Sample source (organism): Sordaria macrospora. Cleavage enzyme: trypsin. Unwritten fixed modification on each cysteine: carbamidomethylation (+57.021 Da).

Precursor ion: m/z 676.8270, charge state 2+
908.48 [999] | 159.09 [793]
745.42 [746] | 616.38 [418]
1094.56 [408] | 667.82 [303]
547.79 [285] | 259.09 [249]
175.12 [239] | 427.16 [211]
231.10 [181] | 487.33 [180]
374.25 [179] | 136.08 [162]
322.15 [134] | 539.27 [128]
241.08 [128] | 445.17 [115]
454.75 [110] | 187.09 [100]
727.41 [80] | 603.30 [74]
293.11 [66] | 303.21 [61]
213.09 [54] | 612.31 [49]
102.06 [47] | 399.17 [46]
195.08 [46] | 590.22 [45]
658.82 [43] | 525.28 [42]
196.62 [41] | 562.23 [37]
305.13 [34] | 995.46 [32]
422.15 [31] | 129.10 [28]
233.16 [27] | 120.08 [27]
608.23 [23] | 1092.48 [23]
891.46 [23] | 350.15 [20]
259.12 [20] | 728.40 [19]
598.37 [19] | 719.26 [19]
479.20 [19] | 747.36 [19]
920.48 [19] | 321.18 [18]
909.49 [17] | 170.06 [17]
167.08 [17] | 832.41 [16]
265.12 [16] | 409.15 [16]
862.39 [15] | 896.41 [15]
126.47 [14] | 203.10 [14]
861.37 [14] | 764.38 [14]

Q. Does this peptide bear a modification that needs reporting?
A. No reportable modification.

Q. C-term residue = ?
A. Arginine (R).

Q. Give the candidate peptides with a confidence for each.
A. EEWYEEIAKR - 99%

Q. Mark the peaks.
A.
908.48 → y7
159.09 → Imm-W
745.42 → y6
616.38 → y5
1094.56 → y8
667.82 → precursor-H2O++
547.79 → y8++
259.09 → b2
175.12 → y1
427.16 → b3-H2O
231.10 → a2
487.33 → y4
374.25 → y3
136.08 → Imm-Y
322.15 → internal-WY-CO
539.27 → y8-NH3++
241.08 → b2-H2O
445.17 → b3
454.75 → y7++
727.41 → y6-H2O
603.30 → y9-H2O++
303.21 → y2
612.31 → y9++
102.06 → a1
590.22 → b4-H2O
422.15 → internal-YEE
608.23 → b4
891.46 → y7-NH3
350.15 → internal-WY
728.40 → y6-NH3
598.37 → y5-H2O
719.26 → b5-H2O
479.20 → internal-EWY